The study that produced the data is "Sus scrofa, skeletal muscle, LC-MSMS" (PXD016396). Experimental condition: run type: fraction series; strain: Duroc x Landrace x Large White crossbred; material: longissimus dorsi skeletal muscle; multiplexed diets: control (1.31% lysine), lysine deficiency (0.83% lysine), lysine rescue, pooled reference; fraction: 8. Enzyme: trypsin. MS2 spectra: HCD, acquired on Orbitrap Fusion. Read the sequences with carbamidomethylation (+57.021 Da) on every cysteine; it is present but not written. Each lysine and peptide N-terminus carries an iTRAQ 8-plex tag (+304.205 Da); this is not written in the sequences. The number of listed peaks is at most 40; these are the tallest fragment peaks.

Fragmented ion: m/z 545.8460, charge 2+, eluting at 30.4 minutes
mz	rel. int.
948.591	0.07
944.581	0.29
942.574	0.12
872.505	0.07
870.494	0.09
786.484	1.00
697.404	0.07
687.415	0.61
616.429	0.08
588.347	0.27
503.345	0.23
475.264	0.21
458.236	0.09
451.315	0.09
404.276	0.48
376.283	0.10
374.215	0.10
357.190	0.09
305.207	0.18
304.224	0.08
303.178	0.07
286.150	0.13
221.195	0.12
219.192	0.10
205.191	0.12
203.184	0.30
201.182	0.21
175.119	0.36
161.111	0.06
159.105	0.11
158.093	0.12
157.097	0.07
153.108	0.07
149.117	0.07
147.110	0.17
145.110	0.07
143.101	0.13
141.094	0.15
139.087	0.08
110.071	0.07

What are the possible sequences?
{"VVITAGAR": "99%"}

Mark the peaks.
y(1)-NH3 158.093, y(1) 175.119, y(3)-NH3 286.150, y(3) 303.178, y(4)-NH3 357.190, y(4) 374.215, a(1) 376.283, y(5)-NH3 458.236, y(5) 475.264, b(2) 503.345, y(6) 588.347, b(3) 616.429, y(7) 687.415

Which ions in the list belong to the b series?
b2 and b3.